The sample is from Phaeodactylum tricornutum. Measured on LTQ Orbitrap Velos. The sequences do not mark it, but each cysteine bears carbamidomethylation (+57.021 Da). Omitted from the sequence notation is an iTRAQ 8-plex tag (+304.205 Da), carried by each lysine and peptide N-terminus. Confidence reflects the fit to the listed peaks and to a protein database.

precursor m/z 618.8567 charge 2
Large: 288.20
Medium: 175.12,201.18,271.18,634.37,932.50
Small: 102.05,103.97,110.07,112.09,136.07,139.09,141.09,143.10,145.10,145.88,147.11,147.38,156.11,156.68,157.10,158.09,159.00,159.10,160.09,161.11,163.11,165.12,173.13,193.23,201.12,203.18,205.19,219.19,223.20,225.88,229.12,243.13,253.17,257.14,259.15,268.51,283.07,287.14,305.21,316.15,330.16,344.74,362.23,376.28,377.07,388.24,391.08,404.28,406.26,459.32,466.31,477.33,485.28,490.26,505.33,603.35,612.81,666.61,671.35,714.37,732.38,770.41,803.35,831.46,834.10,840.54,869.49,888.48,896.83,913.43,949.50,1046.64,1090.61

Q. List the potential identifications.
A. TVEISDLR
Probability: 99%

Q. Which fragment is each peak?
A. 288.20 [y2]; 175.12 [y1]; 634.37 [b3]; 271.18 [y2-NH3]; 201.12 [internal IS]; 406.26 [b1]; 158.09 [y1-NH3]; 330.16 [internal EIS]; 603.35 [y5]; 831.46 [y7]; 732.38 [y6]; 505.33 [b2]; 173.13 [internal IS-CO]; 229.12 [internal VE]; 102.05 [Imm-E]; 949.50 [b6]; 316.15 [internal ISD]; 112.09 [Imm-R-NH3]; 477.33 [a2]; 305.21 [whole tag]; 714.37 [y6-H2O]; 490.26 [y4]; 243.13 [internal EI]

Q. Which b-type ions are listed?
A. b1, b2, b3 and b6.

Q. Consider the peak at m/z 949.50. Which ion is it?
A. The signal at m/z 949.50 corresponds to b6, namely the first 6 residues (TVEISD), charge 1+.

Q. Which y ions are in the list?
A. y1, y2, y4, y5, y6 and y7.

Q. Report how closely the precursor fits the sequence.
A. The computed m/z is 618.8587; the error is therefore -3.2 ppm.